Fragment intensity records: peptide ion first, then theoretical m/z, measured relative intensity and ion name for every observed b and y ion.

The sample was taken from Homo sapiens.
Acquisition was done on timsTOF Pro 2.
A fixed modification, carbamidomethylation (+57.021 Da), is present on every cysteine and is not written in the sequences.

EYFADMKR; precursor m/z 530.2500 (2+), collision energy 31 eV
293.113: 614 = b2
434.254: 423 = y3
549.281: 479 = y4
620.318: 363 = y5
626.246: 181 = b5
757.286: 42 = b6
767.387: 1000 = y6
930.450: 223 = y7

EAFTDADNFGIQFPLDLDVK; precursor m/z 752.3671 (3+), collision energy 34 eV
201.087: 716 = b2
348.155: 399 = b3
361.208: 524 = y3
400.232: 678 = y7 2+
449.203: 459 = b4
473.766: 470 = y8 2+
537.795: 639 = y9 2+
564.230: 229 = b5
589.319: 432 = y5
635.267: 191 = b6
702.403: 1000 = y6
750.294: 333 = b7
753.404: 875 = y13 2+
799.456: 781 = y7
864.337: 612 = b8
903.949: 421 = y16 2+
946.524: 776 = y8
1011.405: 317 = b9
1068.427: 541 = b10
1074.583: 394 = y9
1181.511: 251 = b11
1187.667: 115 = y10
1244.688: 333 = y11
1309.570: 312 = b12

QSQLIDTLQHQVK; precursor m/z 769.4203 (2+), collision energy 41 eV
457.241: 667 = b4
511.299: 735 = y4
570.325: 1000 = b5
639.357: 906 = y5
853.489: 607 = y7
968.516: 872 = y8
1081.600: 521 = y9

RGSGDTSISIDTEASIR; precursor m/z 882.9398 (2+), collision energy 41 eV
375.235: 98 = y3
446.272: 870 = y4
473.210: 1000 = b5
676.362: 98 = y6
861.406: 630 = b9
904.473: 272 = y8
1089.517: 467 = b11
1292.669: 772 = y12
1464.718: 98 = y14

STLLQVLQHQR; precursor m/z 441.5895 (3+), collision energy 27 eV
152.092: 38 = y2 2+
303.178: 153 = y2
341.193: 477 = y5 2+
440.236: 383 = y3
454.757: 468 = y7 2+
511.299: 498 = y8 2+
567.841: 1000 = y9 2+
568.295: 434 = y4
618.365: 357 = y10 2+
681.379: 392 = y5
780.448: 549 = y6
908.506: 345 = y7
1021.590: 196 = y8
1134.674: 38 = y9